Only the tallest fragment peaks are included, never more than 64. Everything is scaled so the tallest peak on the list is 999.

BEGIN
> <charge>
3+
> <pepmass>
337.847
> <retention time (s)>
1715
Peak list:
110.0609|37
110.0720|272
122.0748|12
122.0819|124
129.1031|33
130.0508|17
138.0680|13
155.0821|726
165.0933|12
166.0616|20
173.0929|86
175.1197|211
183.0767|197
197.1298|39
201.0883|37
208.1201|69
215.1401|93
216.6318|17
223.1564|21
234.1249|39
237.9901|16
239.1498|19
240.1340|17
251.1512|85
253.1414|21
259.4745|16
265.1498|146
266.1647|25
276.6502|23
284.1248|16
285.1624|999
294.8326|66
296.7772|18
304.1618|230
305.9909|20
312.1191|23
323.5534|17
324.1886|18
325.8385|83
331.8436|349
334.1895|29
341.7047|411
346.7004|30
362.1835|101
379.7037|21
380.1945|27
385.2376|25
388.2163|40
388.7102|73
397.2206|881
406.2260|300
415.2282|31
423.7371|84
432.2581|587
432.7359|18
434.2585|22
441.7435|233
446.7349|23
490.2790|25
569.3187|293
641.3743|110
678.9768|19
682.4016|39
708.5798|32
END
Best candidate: EAELHKER - secure
Mods: none
Protein match: PALM2-AKAP2 fusion protein (PALM2AKAP2, Q9Y2D5)
Position in protein: 3-10
Organism: Homo sapiens
What each peak is:
y1: 175.1197
y2: 304.1618
y3: 432.2581
y3++: 216.6318
y4: 569.3187
y4++: 285.1624
y5: 682.4016
y5++: 341.7047
y6++: 406.2260
y7++: 441.7435
y7+++: 294.8326
b2: 201.0883
y3-NH3: 415.2282
y3-NH3++: 208.1201
y4-NH3++: 276.6502
y6-H2O++: 397.2206
y7-H2O++: 432.7359
b2-H2O: 183.0767
b3-H2O: 312.1191
a2: 173.0929
prec-H2O+++: 331.8436
int(LH-CO): 223.1564
int(LH): 251.1512
int(HK): 266.1647
int(ELH-H2O): 362.1835
int(ELH): 380.1945
immonium H: 110.0720

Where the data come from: Organism: Homo sapiens. Which fragmentation method? HCD.